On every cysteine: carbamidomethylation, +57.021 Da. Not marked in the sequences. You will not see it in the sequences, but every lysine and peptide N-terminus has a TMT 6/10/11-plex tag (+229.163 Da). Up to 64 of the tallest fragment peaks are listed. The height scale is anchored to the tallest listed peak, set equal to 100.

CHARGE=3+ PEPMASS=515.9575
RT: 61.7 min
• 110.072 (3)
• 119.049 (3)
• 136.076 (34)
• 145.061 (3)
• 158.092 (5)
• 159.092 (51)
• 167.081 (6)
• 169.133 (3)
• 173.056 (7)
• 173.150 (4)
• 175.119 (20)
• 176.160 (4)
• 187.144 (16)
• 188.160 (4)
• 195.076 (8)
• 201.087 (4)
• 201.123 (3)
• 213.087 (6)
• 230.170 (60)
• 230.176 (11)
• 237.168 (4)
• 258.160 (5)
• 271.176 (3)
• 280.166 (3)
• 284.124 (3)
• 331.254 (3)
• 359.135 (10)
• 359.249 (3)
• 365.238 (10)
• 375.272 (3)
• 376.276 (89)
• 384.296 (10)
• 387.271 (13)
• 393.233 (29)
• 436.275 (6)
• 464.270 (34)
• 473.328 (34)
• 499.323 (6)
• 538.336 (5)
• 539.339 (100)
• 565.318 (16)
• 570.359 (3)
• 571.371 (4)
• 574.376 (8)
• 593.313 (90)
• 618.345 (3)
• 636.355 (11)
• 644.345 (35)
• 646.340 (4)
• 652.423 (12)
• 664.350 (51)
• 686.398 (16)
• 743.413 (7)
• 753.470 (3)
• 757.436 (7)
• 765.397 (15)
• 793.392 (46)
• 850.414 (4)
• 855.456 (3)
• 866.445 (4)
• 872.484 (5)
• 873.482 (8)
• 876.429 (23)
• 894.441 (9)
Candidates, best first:
1. YAEAETLYK (near certain, 99%)
Mods: only the fixed ones | Formula: C66[13C]8H114N12[15N]2O21 | Precursor mass error: +0.9 ppm | Explained intensity: 64% | Species: Homo sapiens
Explained peaks:
mz,ion
136.076,immonium Y
201.087,internal AE
230.170,cleaved tag
359.249,y1-NH3
365.238,a1
376.276,y1
393.233,b1
436.275,a2
464.270,b2
539.339,y2
565.318,a3
593.313,b3
636.355,a4
646.340,b4-H2O
652.423,y3
664.350,b4
753.470,y4
765.397,a5
793.392,b5
866.445,a6
876.429,b6-H2O
894.441,b6

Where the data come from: The material is from Homo sapiens. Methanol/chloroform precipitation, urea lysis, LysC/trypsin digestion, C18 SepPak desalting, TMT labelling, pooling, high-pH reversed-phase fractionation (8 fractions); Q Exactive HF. Digestion enzyme: trypsin. Precursors were fragmented using HCD; instrument: Q Exactive HF.